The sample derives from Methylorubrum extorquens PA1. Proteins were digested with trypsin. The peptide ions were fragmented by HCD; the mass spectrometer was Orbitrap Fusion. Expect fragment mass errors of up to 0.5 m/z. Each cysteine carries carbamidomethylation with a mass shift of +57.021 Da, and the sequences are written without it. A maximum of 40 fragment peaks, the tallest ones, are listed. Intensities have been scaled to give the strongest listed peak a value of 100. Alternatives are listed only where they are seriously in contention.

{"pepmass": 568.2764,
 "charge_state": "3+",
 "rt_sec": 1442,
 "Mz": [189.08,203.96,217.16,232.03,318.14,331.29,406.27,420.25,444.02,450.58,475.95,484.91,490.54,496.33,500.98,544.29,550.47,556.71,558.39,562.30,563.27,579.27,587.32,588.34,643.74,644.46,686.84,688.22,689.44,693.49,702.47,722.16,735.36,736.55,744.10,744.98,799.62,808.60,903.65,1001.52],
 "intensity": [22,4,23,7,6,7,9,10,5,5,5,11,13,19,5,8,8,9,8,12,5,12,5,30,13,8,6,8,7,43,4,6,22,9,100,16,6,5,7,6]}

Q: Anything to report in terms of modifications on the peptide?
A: The answer is no.

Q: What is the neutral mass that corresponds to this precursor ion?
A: First m/z − 1.00728, then × 3: 1701.807 Da.

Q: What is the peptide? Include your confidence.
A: SETVERHEFGAEVGR [firm, 99%]

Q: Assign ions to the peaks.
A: [(189.08, "a2"), (217.16, "b2"), (232.03, "y2"), (318.14, "b3"), (331.29, "y3"), (420.25, "b7^2"), (475.95, "b8-H2O^2"), (484.91, "b8^2"), (496.33, "y13^3"), (558.39, "b9^2"), (562.30, "parent-H2O^3"), (579.27, "y10^2"), (588.34, "y6"), (643.74, "y11^2"), (686.84, "b12^2"), (693.49, "y12^2"), (702.47, "b6"), (735.36, "y7"), (744.10, "y13^2"), (799.62, "y14-H2O^2"), (808.60, "y14^2"), (1001.52, "y9")]

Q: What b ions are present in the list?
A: b2, b3, b6, b7, b8, b9 and b12.

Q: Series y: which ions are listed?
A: y2, y3, y6, y7, y9, y10, y11, y12, y13 and y14.

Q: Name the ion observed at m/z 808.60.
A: The peak at m/z 808.60 comes from y14^2, that is, the last 14 residues (ETVERHEFGAEVGR), charge 2+.